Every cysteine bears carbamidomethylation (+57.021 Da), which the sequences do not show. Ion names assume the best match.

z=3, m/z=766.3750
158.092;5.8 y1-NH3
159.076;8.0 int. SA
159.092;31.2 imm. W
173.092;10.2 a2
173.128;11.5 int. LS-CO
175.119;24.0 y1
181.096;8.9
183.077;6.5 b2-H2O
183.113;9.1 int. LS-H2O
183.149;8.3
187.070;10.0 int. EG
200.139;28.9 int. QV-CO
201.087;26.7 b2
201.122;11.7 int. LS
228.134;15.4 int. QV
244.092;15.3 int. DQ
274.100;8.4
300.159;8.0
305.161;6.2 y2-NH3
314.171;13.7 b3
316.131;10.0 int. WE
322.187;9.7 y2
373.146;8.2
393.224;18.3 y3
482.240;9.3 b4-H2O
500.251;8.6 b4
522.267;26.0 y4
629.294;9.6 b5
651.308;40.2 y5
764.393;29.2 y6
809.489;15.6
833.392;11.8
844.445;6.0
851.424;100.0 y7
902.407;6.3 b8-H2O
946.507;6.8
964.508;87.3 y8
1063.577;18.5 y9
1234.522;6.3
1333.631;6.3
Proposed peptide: EALWEGFSADQVLSLEEAFR
Reliability: high, 99%
Modifications: none
Share of listed intensity explained: 87%
Backbone bonds with an ion: 13 of 19
Protein match: DUF1488 domain-containing protein (Rmet_1187, Q1LP53)
Species: Cupriavidus metallidurans
Residues the ladder does not order: E1-A2, G6-Q11

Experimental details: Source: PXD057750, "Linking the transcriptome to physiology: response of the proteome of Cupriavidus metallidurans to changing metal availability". The origin of the sample is Cupriavidus metallidurans CH34. Conditions of this sample: medium: Tris-buffered mineral salt medium with sodium gluconate. The enzyme used for digestion was trypsin. The instrument was Orbitrap Exploris 480, and the fragmentation method was HCD.